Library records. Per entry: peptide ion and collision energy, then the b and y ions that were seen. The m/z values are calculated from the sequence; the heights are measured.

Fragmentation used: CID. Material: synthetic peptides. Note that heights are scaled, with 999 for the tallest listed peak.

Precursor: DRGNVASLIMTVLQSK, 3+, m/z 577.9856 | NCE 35
1. 234.145 162 [y2]
2. 238.147 2 [y4^2+]
3. 271.638 4 [b5^2+]
4. 272.135 11 [b2]
5. 307.156 27 [b6^2+]
6. 329.157 8 [b3]
7. 338.205 13 [y6^2+]
8. 350.672 35 [b7^2+]
9. 362.203 423 [y3]
10. 403.726 156 [y7^2+]
11. 407.214 287 [b8^2+]
12. 443.200 115 [b4]
13. 460.268 68 [y8^2+]
14. 463.756 619 [b9^2+]
15. 475.287 681 [y4]
16. 516.810 68 [y9^2+]
17. 529.277 411 [b10^2+]
18. 542.268 68 [b5]
19. 560.326 281 [y10^2+]
20. 574.356 9 [y5]
21. 579.800 4 [b11^2+]
22. 595.844 27 [y11^2+]
23. 613.305 53 [b6]
24. 629.335 337 [b12^2+]
25. 645.378 11 [y12^2+]
26. 675.404 436 [y6]
27. 685.877 999 [b13^2+]
28. 700.337 218 [b7]
29. 702.400 26 [y13^2+]
30. 749.906 548 [b14^2+]
31. 793.422 206 [b15^2+]
32. 806.444 569 [y7]
33. 813.421 342 [b8]
34. 919.528 104 [y8]
35. 926.505 131 [b9]
36. 1032.612 5 [y9]
37. 1057.546 9 [b10]
38. 1119.644 3 [y10]
39. 1158.594 5 [b11]
40. 1257.662 10 [b12]

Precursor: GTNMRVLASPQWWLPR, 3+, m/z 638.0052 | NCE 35
1. 272.172 200 [y2]
2. 273.119 28 [b3]
3. 286.171 12 [y4^2+]
4. 330.168 13 [b6^2+]
5. 379.211 121 [y5^2+]
6. 385.256 281 [y3]
7. 404.160 18 [b4]
8. 422.229 54 [b8^2+]
9. 443.240 40 [y6^2+]
10. 465.745 153 [b9^2+]
11. 491.767 999 [y7^2+]
12. 514.271 60 [b10^2+]
13. 535.283 472 [y8^2+]
14. 560.261 66 [b5]
15. 570.801 108 [y9^2+]
16. 571.335 400 [y4]
17. 578.301 189 [b11^2+]
18. 627.343 90 [y10^2+]
19. 659.329 48 [b6]
20. 671.340 384 [b12^2+]
21. 676.877 42 [y11^2+]
22. 757.414 273 [y5]
23. 764.380 324 [b13^2+]
24. 772.413 139 [b7]
25. 820.922 577 [b14^2+]
26. 843.451 428 [b8]
27. 869.448 68 [b15^2+]
28. 877.470 61 [y14^2+]
29. 885.473 74 [y6]
30. 927.993 9 [y15^2+]
31. 930.483 417 [b9]
32. 982.526 169 [y7]
33. 1027.535 11 [b10]
34. 1069.558 57 [y8]
35. 1140.595 31 [y9]
36. 1155.594 43 [b11]
37. 1341.673 2 [b12]

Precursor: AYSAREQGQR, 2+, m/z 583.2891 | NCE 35
1. 175.119 341 [y1]
2. 235.108 278 [b2]
3. 303.178 54 [y2]
4. 309.154 33 [y5^2+]
5. 322.140 254 [b3]
6. 360.199 315 [y3]
7. 387.204 46 [y6^2+]
8. 393.177 192 [b4]
9. 422.723 187 [y7^2+]
10. 466.239 219 [y8^2+]
11. 488.258 999 [y4]
12. 496.233 612 [b9^2+]
13. 547.771 405 [y9^2+]
14. 549.278 899 [b5]
15. 617.300 623 [y5]
16. 678.321 612 [b6]
17. 773.401 30 [y6]
18. 806.379 237 [b7]
19. 863.401 501 [b8]
20. 931.470 32 [y8]
21. 991.459 586 [b9]